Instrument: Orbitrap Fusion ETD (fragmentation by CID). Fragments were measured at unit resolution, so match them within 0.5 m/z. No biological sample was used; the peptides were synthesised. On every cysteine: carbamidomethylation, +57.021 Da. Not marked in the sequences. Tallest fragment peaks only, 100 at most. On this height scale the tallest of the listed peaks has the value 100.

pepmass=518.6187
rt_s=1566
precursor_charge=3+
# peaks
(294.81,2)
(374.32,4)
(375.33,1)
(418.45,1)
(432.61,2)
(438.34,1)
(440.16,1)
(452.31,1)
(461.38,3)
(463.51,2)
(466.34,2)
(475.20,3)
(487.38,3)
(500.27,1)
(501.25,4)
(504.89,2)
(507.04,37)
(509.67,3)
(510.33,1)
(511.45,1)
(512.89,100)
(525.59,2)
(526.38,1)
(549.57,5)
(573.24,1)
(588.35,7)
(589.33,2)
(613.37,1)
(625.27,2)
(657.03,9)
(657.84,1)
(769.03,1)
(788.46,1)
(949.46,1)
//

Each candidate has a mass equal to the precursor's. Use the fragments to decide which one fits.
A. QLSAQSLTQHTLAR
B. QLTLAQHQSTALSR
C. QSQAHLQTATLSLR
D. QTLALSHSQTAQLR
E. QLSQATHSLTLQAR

Option E: QLSQATHSLTLQAR. Matched b and y ions stand at 2 for A, 3 for B, 3 for C, 3 for D and 9 for E.

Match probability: 99%
Peaks accounted for:
294.81 → y5(2+)
374.32 → y3
375.33 → y3+i
487.38 → y4
512.89 → precursor-18(3+)
549.57 → y10(2+)
588.35 → y5
589.33 → y5+i
657.03 → y12(2+)